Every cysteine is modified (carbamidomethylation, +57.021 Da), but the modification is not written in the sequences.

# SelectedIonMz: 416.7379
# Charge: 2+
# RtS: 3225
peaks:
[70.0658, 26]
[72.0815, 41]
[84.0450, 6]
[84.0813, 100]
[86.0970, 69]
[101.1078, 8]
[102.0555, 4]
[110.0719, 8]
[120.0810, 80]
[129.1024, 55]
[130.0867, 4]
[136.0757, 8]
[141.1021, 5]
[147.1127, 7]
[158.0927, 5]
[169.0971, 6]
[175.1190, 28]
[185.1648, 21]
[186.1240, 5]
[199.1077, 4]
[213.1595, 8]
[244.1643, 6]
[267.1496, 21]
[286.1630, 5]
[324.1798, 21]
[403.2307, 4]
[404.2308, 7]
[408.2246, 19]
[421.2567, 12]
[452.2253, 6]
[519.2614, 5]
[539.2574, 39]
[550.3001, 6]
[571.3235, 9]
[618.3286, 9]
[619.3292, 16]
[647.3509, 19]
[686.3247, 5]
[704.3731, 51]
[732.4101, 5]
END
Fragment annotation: 175.1190 is y1; 421.2567 is y3; 550.3001 is y4; 647.3509 is y5; 324.1798 is y5^2+; 704.3731 is y6; 186.1240 is b2; 158.0927 is y1-NH3; 404.2308 is y3-NH3; 169.0971 is b2-NH3; 101.1078 is a1; 408.2246 is prec-NH3^2+; 70.0658 is P immonium; 72.0815 is V immonium; 84.0450 is E-H2O immonium; 84.0813 is K-NH3 immonium; 102.0555 is E immonium; 120.0810 is F immonium
Plausible peptides:
* KGPEFVR [0.99]
Error: +1.2 ppm; Matched intensity: 58%; Bonds covered: 5 of 6; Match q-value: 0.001; Source protein: Serrate RNA effector molecule homolog (SRRT, Q9BXP5); Residues: 723-729; Precursor neutral mass: 831.461 Da

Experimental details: The material is from Homo sapiens. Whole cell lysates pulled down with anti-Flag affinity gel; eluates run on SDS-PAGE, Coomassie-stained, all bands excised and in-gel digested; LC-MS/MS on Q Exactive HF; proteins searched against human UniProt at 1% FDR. Cleaved with trypsin. Run on Q Exactive HF, fragmented with HCD.